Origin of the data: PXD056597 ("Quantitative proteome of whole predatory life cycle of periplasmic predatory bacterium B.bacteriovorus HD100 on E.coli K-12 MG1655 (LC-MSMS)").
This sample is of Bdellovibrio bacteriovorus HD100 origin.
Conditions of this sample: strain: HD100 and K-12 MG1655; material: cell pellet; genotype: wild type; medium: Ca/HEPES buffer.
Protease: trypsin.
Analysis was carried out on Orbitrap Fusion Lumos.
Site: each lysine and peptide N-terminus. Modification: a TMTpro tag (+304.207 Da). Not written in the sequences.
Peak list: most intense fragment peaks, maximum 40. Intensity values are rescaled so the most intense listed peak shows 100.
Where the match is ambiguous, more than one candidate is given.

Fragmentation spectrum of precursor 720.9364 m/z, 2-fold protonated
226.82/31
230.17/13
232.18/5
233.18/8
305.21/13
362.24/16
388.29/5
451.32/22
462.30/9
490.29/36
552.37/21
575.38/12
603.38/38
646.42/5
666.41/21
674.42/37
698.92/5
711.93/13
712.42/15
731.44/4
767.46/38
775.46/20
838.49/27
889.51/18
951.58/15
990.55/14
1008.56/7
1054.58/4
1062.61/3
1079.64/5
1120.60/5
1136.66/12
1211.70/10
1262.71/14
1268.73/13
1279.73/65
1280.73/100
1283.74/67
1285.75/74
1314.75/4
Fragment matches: y_1 +K = 451.32, y_2 +T = 552.37, y_3 +N = 666.41, y_4 +T = 767.46, y_5 +A = 838.49, y_6 +L = 951.58, y_7 +Q = 1079.64, b_1 +G = 362.24, b_2 +Q = 490.29, b_3 +L = 603.38, b_4 +A = 674.42, b_5 +T = 775.46, b_6 +N = 889.51, b_7 +T = 990.55, y_7-NH3 = 1062.61, a_2 = 462.30, a_3 = 575.38, a_4 = 646.42, parent-H2O^2 = 711.93, parent-NH3^2 = 712.42, intact tag = 305.21
Best hit: GQLATNTK
Posterior probability: 0.99
Other candidates: -
Mods: only the fixed ones; Elemental formula: C50[13C]14H111N13[15N]4O19; Calculated mass: 1439.8593 Da; Mass error: -0.7 ppm; Backbone bonds with an ion: 7 of 7; Taxon: Bdellovibrio bacteriovorus; Residues whose order the peaks leave open: none